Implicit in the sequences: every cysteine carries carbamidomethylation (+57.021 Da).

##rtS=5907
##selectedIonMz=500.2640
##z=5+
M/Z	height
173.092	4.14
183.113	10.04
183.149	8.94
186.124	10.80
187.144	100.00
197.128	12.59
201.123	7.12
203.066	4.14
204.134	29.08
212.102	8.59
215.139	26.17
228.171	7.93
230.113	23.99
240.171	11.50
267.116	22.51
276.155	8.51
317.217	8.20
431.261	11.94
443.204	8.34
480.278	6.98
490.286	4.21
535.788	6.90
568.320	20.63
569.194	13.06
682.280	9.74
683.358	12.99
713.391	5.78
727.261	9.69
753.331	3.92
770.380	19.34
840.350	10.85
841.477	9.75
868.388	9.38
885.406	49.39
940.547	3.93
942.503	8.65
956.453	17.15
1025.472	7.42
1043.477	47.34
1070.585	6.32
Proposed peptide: KVGGKEEITQVATISAN(+0.98)SDHNIGK - 99%
Chemical formula: C105H177N31O39
Calculated mass: 2496.2820 Da
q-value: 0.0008
Fragment matches:
mz,ion
173.092,internal AT
183.113,internal IS-H2O
186.124,y2-H2O+
187.144,internal IT-CO
197.128,internal IT-H2O
201.123,internal IS
203.066,internal N(+0.98)S
204.134,y2+
212.102,internal TQ-H2O
215.139,internal IT
228.171,b2+
230.113,internal TQ
317.217,y3+
431.261,y4+
443.204,y8++
568.320,y5+
770.380,y7+
841.477,b8+
885.406,y8+
1025.472,y10-H2O+
1043.477,y10+
1070.585,b10+

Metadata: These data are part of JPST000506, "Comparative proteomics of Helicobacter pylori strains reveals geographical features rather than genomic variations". Sample conditions: organism: Helicobacter pylori. Digested with trypsin.